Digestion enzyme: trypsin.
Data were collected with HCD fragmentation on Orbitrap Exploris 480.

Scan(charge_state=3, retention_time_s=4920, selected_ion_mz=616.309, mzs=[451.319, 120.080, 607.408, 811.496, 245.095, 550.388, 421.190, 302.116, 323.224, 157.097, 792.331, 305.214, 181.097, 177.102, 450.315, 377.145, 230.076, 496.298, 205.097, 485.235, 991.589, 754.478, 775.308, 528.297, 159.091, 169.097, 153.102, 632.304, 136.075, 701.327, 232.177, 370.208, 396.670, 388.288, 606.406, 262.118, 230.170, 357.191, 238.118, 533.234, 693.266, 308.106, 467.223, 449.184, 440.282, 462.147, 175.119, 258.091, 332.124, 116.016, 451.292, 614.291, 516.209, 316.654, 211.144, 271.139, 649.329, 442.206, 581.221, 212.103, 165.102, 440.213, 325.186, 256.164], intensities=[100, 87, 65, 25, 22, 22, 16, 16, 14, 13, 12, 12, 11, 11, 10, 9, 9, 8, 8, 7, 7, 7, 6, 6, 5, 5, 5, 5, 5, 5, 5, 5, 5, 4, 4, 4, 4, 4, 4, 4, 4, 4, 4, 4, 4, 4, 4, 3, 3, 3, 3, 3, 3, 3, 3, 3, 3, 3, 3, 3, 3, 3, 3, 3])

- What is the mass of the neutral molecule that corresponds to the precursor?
  Result 1845.905 Da; calc: (m/z − 1.00728) × 3.

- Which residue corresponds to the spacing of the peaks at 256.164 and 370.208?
  A gap of 114.044 fits asparagine (N), residue mass 114.043.

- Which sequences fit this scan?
  VGVNDFC[Carbamidomethyl]PM[Oxidation]GFGVK[TMTpro]
How sure: high, 85%
Alternatives: VGVNDFC[Carbamidomethyl]P[Oxidation]MGFGVK[TMTpro] - very low, 15%
Too few site-determining ions to place the modification firmly.

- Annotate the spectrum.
  451.319: y1+, 120.080: imm. F, 607.408: y3+, 811.496: y5+, 245.095: int. PM[Oxidation], 550.388: y2+, 302.116: int. PM[Oxidation]G, 157.097: b2+, 792.331: b7+, 305.214: cleaved tag, 177.102: int. GF-CO, 377.145: int. NDF, 230.076: int. ND, 496.298: y7-CH4SO++, 205.097: int. GF, 485.235: b5+, 991.589: y7-CH4SO+, 754.478: y4+, 775.308: b7-NH3+, 528.297: y7++, 632.304: b6+, 370.208: b4+, 262.118: int. GFG, 308.106: int. FC[Carbamidomethyl], 467.223: b5-H2O+, 449.184: int. PM[Oxidation]GF, 462.147: int. C[Carbamidomethyl]PM[Oxidation]G, 258.091: int. C[Carbamidomethyl]P, 614.291: b6-H2O+, 271.139: int. GVN, 256.164: b3+

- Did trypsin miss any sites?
  There are none.